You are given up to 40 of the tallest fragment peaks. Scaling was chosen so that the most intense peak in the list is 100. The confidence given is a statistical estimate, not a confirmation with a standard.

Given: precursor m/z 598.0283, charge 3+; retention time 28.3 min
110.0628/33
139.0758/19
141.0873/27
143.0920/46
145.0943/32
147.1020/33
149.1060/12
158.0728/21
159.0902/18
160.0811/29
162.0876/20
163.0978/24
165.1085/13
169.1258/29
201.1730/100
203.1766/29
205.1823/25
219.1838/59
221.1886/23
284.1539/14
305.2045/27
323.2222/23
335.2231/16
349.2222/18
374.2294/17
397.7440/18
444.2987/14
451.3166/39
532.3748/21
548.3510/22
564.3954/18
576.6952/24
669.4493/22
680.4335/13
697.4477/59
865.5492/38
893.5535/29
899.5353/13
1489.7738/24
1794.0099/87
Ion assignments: y1 = 451.32, y2 = 564.40, y5 = 899.54, b3 = 697.45, b3++ = 349.22, b4++ = 397.74, b5 = 893.55, a2 = 532.37, a3 = 669.45, precursor-CH4SO+++ = 576.70
Sequences that fit:
  (+304.21)-RVHPVSTM(+15.99)IK(+304.21) (confidence 99%)
PTMs: an iTRAQ 8-plex tag on the N-terminus, oxidation on M8 and an iTRAQ 8-plex tag on K10
Share of listed intensity explained: 23%
Cleavages seen: 5 of 9
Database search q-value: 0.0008
Protein: L-lactate dehydrogenase A chain (LDHA, P00338)
Position in protein: 269-278
Species: Homo sapiens
Residues the ladder does not order: R1-H3, S6-M8

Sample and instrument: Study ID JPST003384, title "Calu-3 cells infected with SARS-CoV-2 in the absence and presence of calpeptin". Species: Homo sapiens. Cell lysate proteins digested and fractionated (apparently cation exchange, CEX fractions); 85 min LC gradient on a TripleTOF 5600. Sample details: strain: Calu-3; material: cells. Protease for the digest: trypsin. Measurements were performed with TripleTOF 5600 as the instrument.